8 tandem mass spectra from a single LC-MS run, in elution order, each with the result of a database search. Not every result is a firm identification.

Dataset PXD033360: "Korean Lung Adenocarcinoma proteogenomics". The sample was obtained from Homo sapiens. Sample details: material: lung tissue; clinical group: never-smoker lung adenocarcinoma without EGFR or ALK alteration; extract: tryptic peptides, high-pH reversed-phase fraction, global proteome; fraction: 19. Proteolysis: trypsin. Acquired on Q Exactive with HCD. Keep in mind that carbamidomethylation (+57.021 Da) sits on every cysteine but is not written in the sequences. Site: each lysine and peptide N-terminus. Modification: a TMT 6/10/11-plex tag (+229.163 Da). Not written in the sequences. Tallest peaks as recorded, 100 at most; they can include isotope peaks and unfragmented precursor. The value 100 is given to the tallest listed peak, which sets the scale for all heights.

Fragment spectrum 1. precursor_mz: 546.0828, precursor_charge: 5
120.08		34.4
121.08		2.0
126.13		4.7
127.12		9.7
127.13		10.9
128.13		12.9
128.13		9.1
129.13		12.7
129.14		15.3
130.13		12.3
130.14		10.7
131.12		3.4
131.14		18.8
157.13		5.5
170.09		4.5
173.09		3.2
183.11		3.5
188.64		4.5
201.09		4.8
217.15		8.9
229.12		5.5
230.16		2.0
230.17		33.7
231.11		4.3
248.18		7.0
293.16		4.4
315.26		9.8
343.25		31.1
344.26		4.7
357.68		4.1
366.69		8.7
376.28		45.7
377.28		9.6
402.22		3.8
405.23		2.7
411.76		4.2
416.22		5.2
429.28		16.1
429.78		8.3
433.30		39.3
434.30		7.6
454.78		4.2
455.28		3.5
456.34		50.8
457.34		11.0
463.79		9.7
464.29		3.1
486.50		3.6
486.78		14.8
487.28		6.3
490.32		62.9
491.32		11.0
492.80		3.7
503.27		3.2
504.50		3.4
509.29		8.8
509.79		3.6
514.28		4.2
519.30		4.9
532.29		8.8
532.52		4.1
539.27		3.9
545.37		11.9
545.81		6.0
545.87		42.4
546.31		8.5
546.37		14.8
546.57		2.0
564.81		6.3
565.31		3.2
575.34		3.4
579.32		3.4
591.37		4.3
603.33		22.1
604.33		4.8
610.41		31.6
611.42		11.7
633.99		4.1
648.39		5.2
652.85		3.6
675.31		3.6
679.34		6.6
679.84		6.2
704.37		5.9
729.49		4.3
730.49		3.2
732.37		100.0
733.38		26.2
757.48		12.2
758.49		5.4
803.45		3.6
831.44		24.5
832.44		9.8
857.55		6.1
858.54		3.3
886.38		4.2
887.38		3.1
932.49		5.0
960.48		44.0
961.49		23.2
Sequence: IIPGFM[Oxidation]CQGGDFTRHN[Deamidated]GTGGK via the M+1 peak
Conf.: fairly high
Matched intensity: 49%
Identified fragments: 120.08 imm F; 121.08 imm F M+1; 126.13 reporter ion; 127.12 reporter ion; 127.13 reporter ion; 128.13 reporter ion; 128.13 reporter ion; 129.13 reporter ion; 129.14 reporter ion; 130.13 reporter ion; 130.14 reporter ion; 131.14 reporter ion; 188.64 y1++; 217.15 y2++; 230.17 cleaved tag; 315.26 a1; 343.25 b1; 344.26 b1 M+1; 376.28 y1; 377.28 y1 M+1; 405.23 internal FTR; 433.30 y2; 434.30 y2 M+1; 456.34 b2; 457.34 b2 M+1; 490.32 y3; 491.32 y3 M+1; 579.32 y9++; 591.37 y4; 610.41 b4; 611.42 b4 M+1; 648.39 y5; 652.85 y10++; 729.49 a5; 730.49 a5 M+1; 757.48 b5; 758.49 b5 M+1

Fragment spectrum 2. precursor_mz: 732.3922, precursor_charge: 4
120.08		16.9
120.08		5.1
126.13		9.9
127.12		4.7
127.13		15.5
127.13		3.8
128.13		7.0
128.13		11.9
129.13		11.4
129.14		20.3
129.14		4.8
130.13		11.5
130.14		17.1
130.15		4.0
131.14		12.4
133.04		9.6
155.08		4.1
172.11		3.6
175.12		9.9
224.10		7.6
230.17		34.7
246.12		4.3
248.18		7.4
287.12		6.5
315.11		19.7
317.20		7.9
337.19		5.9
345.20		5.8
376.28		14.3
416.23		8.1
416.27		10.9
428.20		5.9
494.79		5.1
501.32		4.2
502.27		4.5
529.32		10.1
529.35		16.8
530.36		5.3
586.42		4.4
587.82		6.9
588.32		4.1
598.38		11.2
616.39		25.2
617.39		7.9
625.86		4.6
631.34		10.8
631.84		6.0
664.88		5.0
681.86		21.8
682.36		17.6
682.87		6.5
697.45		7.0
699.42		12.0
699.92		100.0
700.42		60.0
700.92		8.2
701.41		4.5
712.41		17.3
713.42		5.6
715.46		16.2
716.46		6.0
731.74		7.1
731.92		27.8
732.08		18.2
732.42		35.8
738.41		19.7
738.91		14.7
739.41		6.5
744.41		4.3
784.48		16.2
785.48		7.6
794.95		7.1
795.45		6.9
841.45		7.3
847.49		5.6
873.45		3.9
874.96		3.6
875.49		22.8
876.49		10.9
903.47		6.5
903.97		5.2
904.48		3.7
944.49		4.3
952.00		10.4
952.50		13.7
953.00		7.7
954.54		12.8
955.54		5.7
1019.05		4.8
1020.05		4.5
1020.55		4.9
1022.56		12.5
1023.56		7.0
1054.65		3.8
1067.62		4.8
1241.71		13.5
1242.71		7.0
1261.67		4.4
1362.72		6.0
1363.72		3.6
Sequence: AFAAALDERSTLLDM[Oxidation]SSIFHQK via the M+1 peak
Conf.: medium
Identified fragments: 120.08 imm F; 126.13 reporter ion; 127.12 reporter ion; 127.13 reporter ion; 127.13 reporter ion; 128.13 reporter ion; 128.13 reporter ion; 129.13 reporter ion; 129.14 reporter ion; 129.14 reporter ion; 130.13 reporter ion; 130.14 reporter ion; 130.15 reporter ion; 131.14 reporter ion; 230.17 cleaved tag; 376.28 y1; 494.79 y6++; 587.82 b9++; 588.32 b9++ M+1; 631.34 b10++; 631.84 b10++ M+1; 681.86 b11++; 682.36 b11++ M+1; 682.87 b11++ M+2; 738.41 b12++; 738.91 b12++ M+1; 739.41 b12++ M+2; 794.95 b13++; 795.45 b13++ M+1; 1261.67 b10; 1362.72 b11; 1363.72 b11 M+1

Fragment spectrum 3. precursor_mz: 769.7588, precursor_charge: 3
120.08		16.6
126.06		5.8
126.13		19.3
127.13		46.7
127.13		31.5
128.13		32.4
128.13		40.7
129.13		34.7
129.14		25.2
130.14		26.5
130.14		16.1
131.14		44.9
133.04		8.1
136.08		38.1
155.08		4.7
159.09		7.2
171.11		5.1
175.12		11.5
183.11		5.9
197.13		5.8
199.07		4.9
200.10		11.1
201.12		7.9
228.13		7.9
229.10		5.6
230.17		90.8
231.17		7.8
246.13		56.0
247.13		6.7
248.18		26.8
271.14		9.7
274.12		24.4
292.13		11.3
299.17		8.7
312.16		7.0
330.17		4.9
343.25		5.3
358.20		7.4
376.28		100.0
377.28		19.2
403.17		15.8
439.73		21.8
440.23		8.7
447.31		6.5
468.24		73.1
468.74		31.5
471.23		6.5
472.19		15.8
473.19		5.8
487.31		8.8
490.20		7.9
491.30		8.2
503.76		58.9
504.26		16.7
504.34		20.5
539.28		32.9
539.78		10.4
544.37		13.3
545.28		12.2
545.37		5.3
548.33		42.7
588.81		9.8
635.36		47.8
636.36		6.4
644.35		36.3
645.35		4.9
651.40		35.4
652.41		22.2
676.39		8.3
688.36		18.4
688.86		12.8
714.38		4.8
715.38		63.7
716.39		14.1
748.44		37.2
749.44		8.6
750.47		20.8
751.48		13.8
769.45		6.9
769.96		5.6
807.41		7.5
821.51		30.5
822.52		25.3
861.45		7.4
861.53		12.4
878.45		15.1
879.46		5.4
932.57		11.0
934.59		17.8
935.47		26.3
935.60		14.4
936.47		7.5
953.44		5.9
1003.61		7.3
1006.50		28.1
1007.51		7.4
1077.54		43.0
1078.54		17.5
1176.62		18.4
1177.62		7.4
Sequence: DEAVAYGAAVQAAILSGDK
Conf.: high
Matched intensity: 56%
Identified fragments: 126.13 reporter ion; 127.13 reporter ion; 127.13 reporter ion; 128.13 reporter ion; 128.13 reporter ion; 129.13 reporter ion; 129.14 reporter ion; 130.14 reporter ion; 130.14 reporter ion; 131.14 reporter ion; 136.08 imm Y; 200.10 internal GAA; 230.17 cleaved tag; 231.17 cleaved tag M+1; 271.14 internal QAA; 292.13 internal AYG; 299.17 internal AVQ; 376.28 y1; 377.28 y1 M+1; 491.30 y2; 545.28 b3; 548.33 y3; 635.36 y4; 636.36 y4 M+1; 644.35 b4; 645.35 b4 M+1; 715.38 b5; 716.39 b5 M+1; 748.44 y5; 749.44 y5 M+1; 861.53 y6; 878.45 b6; 879.46 b6 M+1; 932.57 y7; 935.47 b7; 936.47 b7 M+1; 1003.61 y8; 1006.50 b8; 1007.51 b8 M+1; 1077.54 b9; 1078.54 b9 M+1; 1176.62 b10; 1177.62 b10 M+1

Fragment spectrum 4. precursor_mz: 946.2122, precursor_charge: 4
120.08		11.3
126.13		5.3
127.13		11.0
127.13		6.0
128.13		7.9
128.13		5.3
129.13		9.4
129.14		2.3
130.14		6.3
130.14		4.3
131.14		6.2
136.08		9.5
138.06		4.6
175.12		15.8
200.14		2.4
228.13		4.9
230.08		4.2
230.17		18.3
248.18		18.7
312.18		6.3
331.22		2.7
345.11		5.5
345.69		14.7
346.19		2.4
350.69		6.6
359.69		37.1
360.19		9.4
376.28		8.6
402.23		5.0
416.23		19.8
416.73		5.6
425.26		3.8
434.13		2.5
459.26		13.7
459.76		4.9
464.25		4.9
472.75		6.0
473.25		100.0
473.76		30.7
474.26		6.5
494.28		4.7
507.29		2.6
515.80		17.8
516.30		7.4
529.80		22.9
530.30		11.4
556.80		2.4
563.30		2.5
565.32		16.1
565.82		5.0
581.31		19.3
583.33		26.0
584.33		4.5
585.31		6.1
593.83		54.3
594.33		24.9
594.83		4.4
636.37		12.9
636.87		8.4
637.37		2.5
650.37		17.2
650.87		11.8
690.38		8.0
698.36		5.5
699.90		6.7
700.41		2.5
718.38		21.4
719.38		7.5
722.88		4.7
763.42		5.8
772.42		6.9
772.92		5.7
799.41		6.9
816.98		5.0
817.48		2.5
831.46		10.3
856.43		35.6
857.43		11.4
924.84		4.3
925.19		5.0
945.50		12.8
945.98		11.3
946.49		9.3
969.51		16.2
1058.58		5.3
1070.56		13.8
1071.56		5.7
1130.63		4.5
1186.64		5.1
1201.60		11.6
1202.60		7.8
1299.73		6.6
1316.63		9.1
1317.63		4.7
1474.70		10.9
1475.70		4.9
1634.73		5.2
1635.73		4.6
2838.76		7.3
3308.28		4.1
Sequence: TYSHLNIAGLVGSIDNDFCGTDMTIGTDSALHR via the M+1 peak
Conf.: fairly high
Matched intensity: 80%
Identified fragments: 120.08 imm F; 126.13 reporter ion; 127.13 reporter ion; 127.13 reporter ion; 128.13 reporter ion; 128.13 reporter ion; 129.13 reporter ion; 129.14 reporter ion; 130.14 reporter ion; 130.14 reporter ion; 131.14 reporter ion; 136.08 imm Y; 175.12 y1; 200.14 internal LN-CO; 228.13 internal LN; 230.08 internal DN; 230.17 cleaved tag; 312.18 y2; 331.22 b1; 345.11 internal DND; 350.69 b4-H2O++; 359.69 b4++; 360.19 b4++ M+1; 416.23 b5++; 416.73 b5++ M+1; 425.26 y3; 434.13 internal CGTD; 464.25 b6-H2O++; 473.25 b6++; 473.76 b6++ M+1; 474.26 b6++ M+2; 494.28 b2; 529.80 b7++; 530.30 b7++ M+1; 556.80 b8-NH3++; 563.30 b3-H2O; 565.32 b8++; 565.82 b8++ M+1; 581.31 b3; 583.33 y5; 584.33 y5 M+1; 585.31 b9-NH3++; 593.83 b9++; 594.33 b9++ M+1; 594.83 b9++ M+2; 650.37 b10++; 650.87 b10++ M+1; 690.38 a4; 698.36 y6; 699.90 b11++; 700.41 b11++ M+1; 718.38 b4; 719.38 b4 M+1; 763.42 b13-NH3++; 799.41 y7; 831.46 b5; 856.43 y8; 857.43 y8 M+1; 969.51 y9; 1058.58 b7; 1070.56 y10; 1071.56 y10 M+1; 1186.64 b9; 1201.60 y11; 1202.60 y11 M+1; 1299.73 b10; 1316.63 y12; 1317.63 y12 M+1; 1474.70 y14; 1475.70 y14 M+1; 1634.73 y15; 1635.73 y15 M+1

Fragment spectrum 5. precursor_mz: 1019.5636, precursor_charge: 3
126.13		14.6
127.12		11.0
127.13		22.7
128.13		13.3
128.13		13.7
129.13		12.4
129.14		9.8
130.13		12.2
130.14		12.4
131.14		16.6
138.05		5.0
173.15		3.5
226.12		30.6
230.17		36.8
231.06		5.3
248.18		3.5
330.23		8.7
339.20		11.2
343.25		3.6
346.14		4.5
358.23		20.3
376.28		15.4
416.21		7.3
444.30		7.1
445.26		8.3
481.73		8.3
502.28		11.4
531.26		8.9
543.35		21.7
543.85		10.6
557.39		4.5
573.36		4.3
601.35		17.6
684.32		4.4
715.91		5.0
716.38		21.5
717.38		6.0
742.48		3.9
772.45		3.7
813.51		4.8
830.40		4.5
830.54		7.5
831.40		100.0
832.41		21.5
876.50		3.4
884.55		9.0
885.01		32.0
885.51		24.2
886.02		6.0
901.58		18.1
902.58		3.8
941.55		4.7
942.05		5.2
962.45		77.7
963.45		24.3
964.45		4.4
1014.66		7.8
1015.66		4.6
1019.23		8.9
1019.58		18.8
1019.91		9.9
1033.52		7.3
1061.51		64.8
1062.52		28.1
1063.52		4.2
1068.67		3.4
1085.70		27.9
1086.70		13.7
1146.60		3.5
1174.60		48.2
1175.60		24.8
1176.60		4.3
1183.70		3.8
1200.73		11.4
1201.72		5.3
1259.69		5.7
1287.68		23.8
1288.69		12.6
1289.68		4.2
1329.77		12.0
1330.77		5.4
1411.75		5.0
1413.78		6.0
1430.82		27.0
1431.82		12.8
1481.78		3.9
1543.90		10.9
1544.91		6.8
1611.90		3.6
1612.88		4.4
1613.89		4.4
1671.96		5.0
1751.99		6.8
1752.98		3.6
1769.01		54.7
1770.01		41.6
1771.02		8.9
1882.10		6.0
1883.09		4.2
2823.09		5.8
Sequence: QSGVDDMVLLPQITEDAIAANLRK via the M+1 peak
Conf.: high
Matched intensity: 92%
Identified fragments: 126.13 reporter ion; 127.12 reporter ion; 127.13 reporter ion; 128.13 reporter ion; 128.13 reporter ion; 129.13 reporter ion; 129.14 reporter ion; 130.13 reporter ion; 130.14 reporter ion; 131.14 reporter ion; 226.12 internal PQ; 230.17 cleaved tag; 231.06 internal DD; 330.23 a1; 339.20 internal LPQ; 346.14 internal DMV; 358.23 b1; 376.28 y1; 445.26 b2; 502.28 b3; 543.35 y8++; 543.85 y8++ M+1; 573.36 a4; 601.35 b4; 684.32 internal PQITED; 715.91 y11++; 716.38 b5; 717.38 b5 M+1; 742.48 y4-NH3; 772.45 y12++; 813.51 y5-NH3; 830.54 y5; 831.40 b6; 832.41 b6 M+1; 876.50 y14-NH3++; 884.55 y6-NH3; 885.01 y14++; 885.51 y14++ M+1; 886.02 y14++ M+2; 901.58 y6; 902.58 y6 M+1; 941.55 y15++; 942.05 y15++ M+1; 962.45 b7; 963.45 b7 M+1; 964.45 b7 M+2; 1014.66 y7; 1015.66 y7 M+1; 1019.23 precursor+++; 1033.52 a8; 1061.51 b8; 1062.52 b8 M+1; 1063.52 b8 M+2; 1068.67 y8-NH3; 1085.70 y8; 1086.70 y8 M+1; 1146.60 a9; 1174.60 b9; 1175.60 b9 M+1; 1176.60 b9 M+2; 1183.70 y9-NH3; 1200.73 y9; 1201.72 y9 M+1; 1259.69 a10; 1287.68 b10; 1288.69 b10 M+1; 1289.68 b10 M+2; 1329.77 y10; 1330.77 y10 M+1; 1413.78 y11-NH3; 1430.82 y11; 1431.82 y11 M+1; 1543.90 y12; 1544.91 y12 M+1; 1671.96 y13; 1751.99 y14-NH3; 1752.98 y14-NH3 M+1; 1769.01 y14; 1770.01 y14 M+1; 1771.02 y14 M+2; 1882.10 y15; 1883.09 y15 M+1

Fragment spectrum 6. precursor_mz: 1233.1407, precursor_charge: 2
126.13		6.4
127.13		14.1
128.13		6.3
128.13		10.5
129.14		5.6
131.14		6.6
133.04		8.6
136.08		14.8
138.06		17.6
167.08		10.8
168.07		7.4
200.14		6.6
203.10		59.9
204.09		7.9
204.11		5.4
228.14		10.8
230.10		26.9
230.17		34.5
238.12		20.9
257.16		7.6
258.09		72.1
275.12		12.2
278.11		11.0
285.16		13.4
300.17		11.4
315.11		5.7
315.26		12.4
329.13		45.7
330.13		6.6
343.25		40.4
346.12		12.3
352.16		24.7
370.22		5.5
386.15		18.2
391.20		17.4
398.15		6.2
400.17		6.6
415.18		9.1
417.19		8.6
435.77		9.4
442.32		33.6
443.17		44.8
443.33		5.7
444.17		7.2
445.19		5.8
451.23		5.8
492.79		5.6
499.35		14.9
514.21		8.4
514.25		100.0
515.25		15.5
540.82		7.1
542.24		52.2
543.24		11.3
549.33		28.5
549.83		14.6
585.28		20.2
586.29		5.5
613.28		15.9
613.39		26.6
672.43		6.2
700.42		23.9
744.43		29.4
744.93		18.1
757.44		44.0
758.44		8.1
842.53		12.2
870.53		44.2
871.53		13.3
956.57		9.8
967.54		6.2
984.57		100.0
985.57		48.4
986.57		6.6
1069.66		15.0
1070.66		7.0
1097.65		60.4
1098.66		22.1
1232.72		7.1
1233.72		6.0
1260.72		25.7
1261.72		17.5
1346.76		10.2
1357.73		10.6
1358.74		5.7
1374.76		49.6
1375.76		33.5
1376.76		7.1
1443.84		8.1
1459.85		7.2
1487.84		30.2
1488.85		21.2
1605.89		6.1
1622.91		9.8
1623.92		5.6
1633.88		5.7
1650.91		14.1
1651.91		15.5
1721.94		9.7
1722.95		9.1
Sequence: IVGNSGLNIYNLYAPCAGGVPS
Conf.: high
Matched intensity: 75%
Identified fragments: 126.13 reporter ion; 127.13 reporter ion; 128.13 reporter ion; 128.13 reporter ion; 129.14 reporter ion; 131.14 reporter ion; 133.04 imm C(cam); 136.08 imm Y; 200.14 internal LN-CO; 203.10 y2; 204.11 y2 M+1; 228.14 internal LN; 230.10 internal PC-CO; 230.17 cleaved tag; 258.09 internal PC; 278.11 internal YN; 285.16 internal GLN; 315.26 a1; 329.13 internal APC; 330.13 internal APC M+1; 343.25 b1; 346.12 internal CAGG; 386.15 internal PCAG; 391.20 internal NIY; 400.17 internal APCA; 442.32 b2; 443.17 internal PCAGG; 443.33 b2 M+1; 444.17 internal PCAGG M+1; 499.35 b3; 542.24 internal PCAGGV; 543.24 internal PCAGGV M+1; 613.39 b4; 672.43 a5; 700.42 b5; 757.44 b6; 758.44 b6 M+1; 842.53 a7; 870.53 b7; 871.53 b7 M+1; 956.57 a8; 967.54 b8-NH3; 984.57 b8; 985.57 b8 M+1; 986.57 b8 M+2; 1069.66 a9; 1070.66 a9 M+1; 1097.65 b9; 1098.66 b9 M+1; 1232.72 a10; 1233.72 a10 M+1; 1260.72 b10; 1261.72 b10 M+1; 1346.76 a11; 1357.73 b11-NH3; 1358.74 b11-NH3 M+1; 1374.76 b11; 1375.76 b11 M+1; 1376.76 b11 M+2; 1459.85 a12; 1487.84 b12; 1488.85 b12 M+1; 1622.91 a13; 1623.92 a13 M+1; 1633.88 b13-NH3; 1650.91 b13; 1651.91 b13 M+1; 1721.94 b14; 1722.95 b14 M+1

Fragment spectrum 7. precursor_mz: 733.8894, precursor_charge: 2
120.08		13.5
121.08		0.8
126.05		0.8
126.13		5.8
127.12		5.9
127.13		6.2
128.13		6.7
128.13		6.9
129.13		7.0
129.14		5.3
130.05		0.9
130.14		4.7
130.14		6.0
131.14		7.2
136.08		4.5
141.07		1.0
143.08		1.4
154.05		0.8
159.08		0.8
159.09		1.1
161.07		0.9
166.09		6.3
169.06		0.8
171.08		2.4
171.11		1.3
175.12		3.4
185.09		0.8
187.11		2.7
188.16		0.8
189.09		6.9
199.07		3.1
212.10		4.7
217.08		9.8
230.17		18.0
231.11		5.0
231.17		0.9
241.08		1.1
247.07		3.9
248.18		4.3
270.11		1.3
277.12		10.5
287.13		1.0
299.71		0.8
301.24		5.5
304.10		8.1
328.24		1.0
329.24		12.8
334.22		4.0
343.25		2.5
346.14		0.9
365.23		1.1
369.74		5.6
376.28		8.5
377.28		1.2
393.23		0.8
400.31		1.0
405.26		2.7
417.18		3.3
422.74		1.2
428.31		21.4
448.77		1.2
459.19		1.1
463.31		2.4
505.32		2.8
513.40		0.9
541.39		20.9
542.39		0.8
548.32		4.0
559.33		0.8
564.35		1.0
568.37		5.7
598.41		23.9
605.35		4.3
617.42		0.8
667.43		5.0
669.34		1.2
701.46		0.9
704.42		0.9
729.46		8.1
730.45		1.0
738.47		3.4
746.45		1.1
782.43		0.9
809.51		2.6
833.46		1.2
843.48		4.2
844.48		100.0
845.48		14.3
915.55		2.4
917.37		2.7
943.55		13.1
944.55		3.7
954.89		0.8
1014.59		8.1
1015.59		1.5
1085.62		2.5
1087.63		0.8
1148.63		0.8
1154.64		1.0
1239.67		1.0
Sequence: VVIGMDVAASEF
Conf.: high
Matched intensity: 77%
Identified fragments: 120.08 imm F; 121.08 imm F M+1; 126.13 reporter ion; 127.12 reporter ion; 127.13 reporter ion; 128.13 reporter ion; 128.13 reporter ion; 129.13 reporter ion; 129.14 reporter ion; 130.14 reporter ion; 130.14 reporter ion; 131.14 reporter ion; 141.07 internal AS-H2O; 143.08 internal AA; 159.08 internal AS; 166.09 y1; 171.11 internal IG; 189.09 internal SE-CO; 199.07 internal SE-H2O; 217.08 internal SE; 230.17 cleaved tag; 231.17 cleaved tag M+1; 247.07 internal MD; 277.12 y2-H2O; 301.24 a1; 304.10 internal GMD; 329.24 b1; 400.31 a2; 417.18 internal IGMD; 428.31 b2; 513.40 a3; 541.39 b3; 542.39 b3 M+1; 598.41 b4; 701.46 a5; 729.46 b5; 730.45 b5 M+1; 844.48 b6; 845.48 b6 M+1; 915.55 a7; 943.55 b7; 944.55 b7 M+1; 1014.59 b8; 1015.59 b8 M+1; 1085.62 b9; 1154.64 b10-H2O

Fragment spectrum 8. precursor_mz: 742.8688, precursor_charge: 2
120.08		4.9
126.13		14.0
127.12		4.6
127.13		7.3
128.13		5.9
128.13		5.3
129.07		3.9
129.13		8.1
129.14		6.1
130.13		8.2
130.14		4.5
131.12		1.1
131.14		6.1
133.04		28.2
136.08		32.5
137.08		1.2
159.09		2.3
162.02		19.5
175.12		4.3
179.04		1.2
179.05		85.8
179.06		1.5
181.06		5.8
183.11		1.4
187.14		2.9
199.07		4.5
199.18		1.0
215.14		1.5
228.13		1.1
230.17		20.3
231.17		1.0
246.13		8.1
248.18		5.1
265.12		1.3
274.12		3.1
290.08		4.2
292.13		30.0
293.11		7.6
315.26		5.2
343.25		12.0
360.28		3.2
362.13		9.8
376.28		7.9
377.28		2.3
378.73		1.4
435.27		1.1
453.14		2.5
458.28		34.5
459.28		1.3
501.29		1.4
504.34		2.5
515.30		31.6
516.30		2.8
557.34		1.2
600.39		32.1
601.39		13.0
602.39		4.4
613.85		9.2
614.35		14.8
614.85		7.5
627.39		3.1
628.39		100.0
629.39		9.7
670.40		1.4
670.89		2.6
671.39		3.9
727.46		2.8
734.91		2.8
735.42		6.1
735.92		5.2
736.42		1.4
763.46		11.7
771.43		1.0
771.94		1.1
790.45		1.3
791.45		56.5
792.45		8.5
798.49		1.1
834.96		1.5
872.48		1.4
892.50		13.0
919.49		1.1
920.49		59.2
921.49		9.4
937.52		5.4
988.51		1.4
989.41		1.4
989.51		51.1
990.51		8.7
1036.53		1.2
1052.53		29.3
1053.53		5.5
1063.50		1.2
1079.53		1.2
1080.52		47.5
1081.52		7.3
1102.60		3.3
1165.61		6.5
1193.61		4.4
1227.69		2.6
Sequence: LDGLYECILC
Conf.: high
Matched intensity: 75%
Identified fragments: 126.13 reporter ion; 127.12 reporter ion; 127.13 reporter ion; 128.13 reporter ion; 128.13 reporter ion; 129.13 reporter ion; 129.14 reporter ion; 130.13 reporter ion; 130.14 reporter ion; 131.14 reporter ion; 133.04 imm C(cam); 136.08 imm Y; 137.08 imm Y M+1; 179.05 y1; 230.17 cleaved tag; 231.17 cleaved tag M+1; 265.12 internal YE-CO; 274.12 y2-H2O; 290.08 internal EC; 292.13 y2; 293.11 internal YE; 315.26 a1; 343.25 b1; 453.14 internal YEC; 458.28 b2; 459.28 b2 M+1; 515.30 b3; 516.30 b3 M+1; 600.39 a4; 628.39 b4; 629.39 b4 M+1; 763.46 a5; 791.45 b5; 792.45 b5 M+1; 892.50 a6; 920.49 b6; 921.49 b6 M+1; 1052.53 a7; 1053.53 a7 M+1; 1080.52 b7; 1081.52 b7 M+1; 1165.61 a8; 1193.61 b8